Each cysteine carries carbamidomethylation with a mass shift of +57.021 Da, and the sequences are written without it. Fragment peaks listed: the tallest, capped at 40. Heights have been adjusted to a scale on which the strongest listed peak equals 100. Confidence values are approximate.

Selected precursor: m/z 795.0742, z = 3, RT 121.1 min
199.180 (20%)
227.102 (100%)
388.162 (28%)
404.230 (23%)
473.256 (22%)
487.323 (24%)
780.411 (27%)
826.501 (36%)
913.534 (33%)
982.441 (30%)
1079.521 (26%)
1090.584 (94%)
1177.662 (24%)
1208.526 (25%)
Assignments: {"487.323": "y4", "780.411": "y14++", "826.501": "y7", "913.534": "y8", "982.441": "b8", "1208.526": "b10"}
Candidates, best first:
* KTWTFCGTPEYVSPEIILNK: 90%
Chemical formula: C110H167N25O32S | Precursor mass error: +3.3 ppm | Share of listed intensity explained: 34% | Cleavages seen: 6 of 19 | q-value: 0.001 | Taxon: Caenorhabditis elegans | Order not shown by the fragments: K1-C6, G7-T8, P9-E10, Y11-V12, P14-I16, I17-K20

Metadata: Sampled organism(s): Caenorhabditis elegans. Young adult worms sonicated in PTS buffer; biotinylated proteins enriched on streptavidin agarose; reduced, alkylated, trypsin digested, detergent removed, C18 desalted. Recorded for this sample: material: whole animals, neuronal proteins labelled by TurboID; genotype: pan-neuronal pkc-1(A160E) gain of function; pan-neuronal TurboID; time: young adult; extract: streptavidin-enriched proteins, total peptides. Protease used: trypsin. Instrument: Q Exactive HF (fragmentation by HCD).